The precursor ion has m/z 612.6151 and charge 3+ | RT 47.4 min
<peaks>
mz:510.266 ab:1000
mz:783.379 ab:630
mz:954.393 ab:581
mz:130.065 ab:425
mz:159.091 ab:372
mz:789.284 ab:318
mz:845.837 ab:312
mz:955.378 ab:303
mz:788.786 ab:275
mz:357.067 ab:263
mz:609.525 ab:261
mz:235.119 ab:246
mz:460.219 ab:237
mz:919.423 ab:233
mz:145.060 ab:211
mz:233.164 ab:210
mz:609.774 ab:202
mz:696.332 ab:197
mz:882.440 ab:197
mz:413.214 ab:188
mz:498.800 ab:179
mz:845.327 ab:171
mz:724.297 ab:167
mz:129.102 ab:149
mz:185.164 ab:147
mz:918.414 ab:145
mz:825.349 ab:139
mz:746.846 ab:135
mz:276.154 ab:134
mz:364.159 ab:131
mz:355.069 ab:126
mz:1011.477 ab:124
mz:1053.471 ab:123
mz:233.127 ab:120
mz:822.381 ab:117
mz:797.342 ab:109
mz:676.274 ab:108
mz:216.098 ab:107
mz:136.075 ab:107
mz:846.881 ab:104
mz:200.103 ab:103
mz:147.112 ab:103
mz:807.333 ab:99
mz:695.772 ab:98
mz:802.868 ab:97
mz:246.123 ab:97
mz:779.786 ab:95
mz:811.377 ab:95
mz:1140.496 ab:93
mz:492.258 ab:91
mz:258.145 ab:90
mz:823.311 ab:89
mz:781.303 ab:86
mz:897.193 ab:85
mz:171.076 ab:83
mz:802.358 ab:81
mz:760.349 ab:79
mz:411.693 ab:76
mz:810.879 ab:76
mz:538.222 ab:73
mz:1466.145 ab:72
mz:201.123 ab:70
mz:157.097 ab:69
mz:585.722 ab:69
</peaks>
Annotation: nothing assigned
Interpretation: no peptide assigned
Precursor neutral mass: 1834.823 Da

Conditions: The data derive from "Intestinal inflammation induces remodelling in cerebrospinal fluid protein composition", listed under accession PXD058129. Biological source: Mus musculus. Recorded for this sample: material: cerebrospinal fluid; extract: ENRICH-iST bead enrichment. Protein cleavage by trypsin. For these measurements the instrument was Q Exactive.